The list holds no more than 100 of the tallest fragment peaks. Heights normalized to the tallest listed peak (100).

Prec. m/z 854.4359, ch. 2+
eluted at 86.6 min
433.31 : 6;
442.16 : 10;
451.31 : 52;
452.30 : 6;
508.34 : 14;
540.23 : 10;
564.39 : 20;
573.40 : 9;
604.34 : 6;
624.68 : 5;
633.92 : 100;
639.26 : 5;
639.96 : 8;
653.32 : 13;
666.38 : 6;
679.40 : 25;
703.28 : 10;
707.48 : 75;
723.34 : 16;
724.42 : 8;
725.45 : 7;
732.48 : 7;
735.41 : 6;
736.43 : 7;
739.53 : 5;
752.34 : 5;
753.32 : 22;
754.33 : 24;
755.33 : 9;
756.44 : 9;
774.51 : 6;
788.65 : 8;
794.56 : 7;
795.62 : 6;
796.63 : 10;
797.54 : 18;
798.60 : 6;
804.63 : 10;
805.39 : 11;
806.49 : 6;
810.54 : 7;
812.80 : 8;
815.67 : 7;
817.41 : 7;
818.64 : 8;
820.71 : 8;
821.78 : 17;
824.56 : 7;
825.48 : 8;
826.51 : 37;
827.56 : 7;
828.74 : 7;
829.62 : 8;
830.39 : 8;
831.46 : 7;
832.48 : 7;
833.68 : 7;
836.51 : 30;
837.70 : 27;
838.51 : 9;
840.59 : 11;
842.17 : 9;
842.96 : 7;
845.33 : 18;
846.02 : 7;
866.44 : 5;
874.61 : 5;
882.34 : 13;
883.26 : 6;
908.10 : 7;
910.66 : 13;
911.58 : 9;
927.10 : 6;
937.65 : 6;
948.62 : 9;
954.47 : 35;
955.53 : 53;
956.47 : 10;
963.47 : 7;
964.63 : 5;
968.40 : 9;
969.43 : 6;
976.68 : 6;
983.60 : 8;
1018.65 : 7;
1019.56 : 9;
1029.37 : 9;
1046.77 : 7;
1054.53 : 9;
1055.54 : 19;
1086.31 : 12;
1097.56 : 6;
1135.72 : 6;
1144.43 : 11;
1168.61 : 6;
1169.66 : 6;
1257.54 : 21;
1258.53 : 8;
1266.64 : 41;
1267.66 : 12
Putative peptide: MYFPDVEFDIK[+304.2071] [almost certain, 99%]
Elemental formula: C75[13C]7H119N13[15N]2O22S; Calculated monoisotopic mass: 1706.8550 Da; Error: +1.3 ppm; Share of listed intensity explained: 45%; Bond coverage: 9 of 10; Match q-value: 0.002; Protein: Neuroblast differentiation-associated protein AHNAK (AHNAK, Q09666); Location: 5088-5098; Precursor neutral mass: 1706.857 Da; Residues the ladder does not order: M1-Y2
Matched peaks: y1 at 451.31, y2 at 564.39, y3 at 679.40, y4 at 826.51, y5 at 955.53, y6 at 1054.53, y7 at 1169.66, y8 at 1266.64, y8^2 at 633.92, y9^2 at 707.48, b3 at 442.16, b6 at 753.32, b7 at 882.34, b8 at 1029.37, b9 at 1144.43, b10 at 1257.54, y1-H2O at 433.31, prec-H2O^2 at 845.33, y1 iso1 at 452.30, y4 iso1 at 827.56, b7 iso1 at 883.26, y5 iso1 at 956.47, b10 iso1 at 1258.53, y8 iso1 at 1267.66

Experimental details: Derived from Homo sapiens. The sample: strain: neuroblastoma cell line expressing inducible ALK-BirA*; material: cells; extract: streptavidin pull-down of biotinylated proteins. The protease here was trypsin. Precursors were fragmented using CID; instrument: Orbitrap Fusion Lumos. Fragments were measured at unit resolution, so match them within 0.5 m/z.